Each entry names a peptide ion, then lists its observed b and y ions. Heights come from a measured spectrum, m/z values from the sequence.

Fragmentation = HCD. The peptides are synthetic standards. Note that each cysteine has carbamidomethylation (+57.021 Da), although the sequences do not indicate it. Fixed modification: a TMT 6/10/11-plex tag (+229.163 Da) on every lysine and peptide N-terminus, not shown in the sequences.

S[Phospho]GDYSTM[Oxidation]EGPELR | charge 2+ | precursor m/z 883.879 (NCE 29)
175.119	47	y1
288.203	79	y2
397.169	42	b1
454.190	4	b2
514.298	16	y4
569.217	64	b3
571.320	100	y5
700.362	13	y6
732.280	18	b4
847.398	8	y7
948.445	9	y8
1035.478	12	y9
1196.438	15	b8
1198.541	34	y10
1253.459	6	b9
1370.589	13	y12

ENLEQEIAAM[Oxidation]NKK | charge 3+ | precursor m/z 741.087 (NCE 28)
359.213	77	b1
367.270	39	y2++
376.276	67	y1
424.292	39	y3++
473.256	44	b2
497.810	41	y4++
533.328	59	y5++
568.847	66	y6++
586.340	62	b3
625.389	84	y7++
689.910	23	y8++
715.382	100	b4
753.939	61	y9++
818.461	49	y10++
847.577	26	y3
875.003	21	y11++
923.493	41	b12++
932.024	52	y12++
972.484	98	b6
994.612	20	y4
1085.568	30	b7
1156.605	25	b8
1227.642	13	b9

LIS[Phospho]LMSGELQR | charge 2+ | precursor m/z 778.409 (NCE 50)
175.119	96	y1
303.178	13	y2
343.254	100	b1
416.262	30	y3
456.338	24	b2
545.304	4	y4
602.326	7	y5
689.358	8	y6
820.398	7	y7
933.482	5	y8

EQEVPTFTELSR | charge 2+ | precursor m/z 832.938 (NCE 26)
175.119	25	y1
262.151	4	y2
359.213	43	b1
375.235	25	y3
487.271	21	b2
504.278	4	y4
605.325	4	y5
616.314	62	b3
715.382	100	b4
752.394	3	y6
812.435	9	b5
853.441	3	y7
913.483	7	b6
950.494	81	y8
1049.563	30	y9
1060.551	7	b7
1161.599	5	b8
1178.605	17	y10
1290.641	21	b9
1306.664	24	y11
1403.726	5	b10
1490.758	9	b11

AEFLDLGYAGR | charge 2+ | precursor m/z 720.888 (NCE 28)
175.119	9	y1
232.140	2	y2
301.207	13	b1
303.178	2	y3
430.250	19	b2
523.262	5	y5
577.318	7	b3
636.346	100	y6
690.402	7	b4
751.373	6	y7
805.429	75	b5
975.535	8	b7
1011.526	7	y9
1140.568	5	y10
1209.635	3	b9
1266.657	2	b10

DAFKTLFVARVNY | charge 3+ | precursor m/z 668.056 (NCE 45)
182.081	8	y1
296.124	7	y2
345.197	100	b1
416.234	45	b2
460.784	33	b4++
511.308	76	b5++
551.294	8	y4
563.303	27	b3
567.850	87	b6++
622.331	13	y5
641.384	89	b7++
690.918	37	b8++
721.399	12	y6
726.437	18	b9++
829.485	11	y12++
868.468	18	y7
981.552	10	y8
1082.599	13	y9

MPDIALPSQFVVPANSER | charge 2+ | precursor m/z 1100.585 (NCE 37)
175.119	17	y1
304.162	2	y2
361.211	100	b1
391.194	4	y3
458.263	3	b2
505.237	4	y4
573.290	94	b3
576.274	2	y5
665.841	3	y12++
673.326	47	y6
686.374	31	b4
757.412	65	b5
772.395	13	y7
870.496	47	b6
920.484	1	y17++
1018.532	8	y9
1054.580	2	b8
1146.590	3	y10
1182.639	3	b9
1233.622	4	y11
1329.707	3	b10
1330.675	59	y12
1428.776	2	b11
1443.759	9	y13
1514.796	9	y14
1527.844	2	b12
1627.880	12	y15
1839.960	7	y17

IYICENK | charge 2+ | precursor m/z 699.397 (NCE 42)
343.254	100	b1
376.276	32	y1
490.319	30	y2
506.318	72	b2
619.402	24	b3
779.392	34	y4
892.476	11	y5
908.475	7	b5
1022.518	3	b6
1055.539	13	y6

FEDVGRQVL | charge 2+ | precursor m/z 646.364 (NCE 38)
132.102	9	y1
231.170	9	y2
359.229	1	y3
377.239	15	b1
467.253	39	b6++
506.281	14	b2
515.330	2	y4
531.282	20	b7++
572.352	6	y5
580.817	10	b8++
621.308	100	b3
671.420	79	y6
720.377	20	b4
777.398	12	b5
786.447	9	y7
915.489	8	y8
933.499	2	b6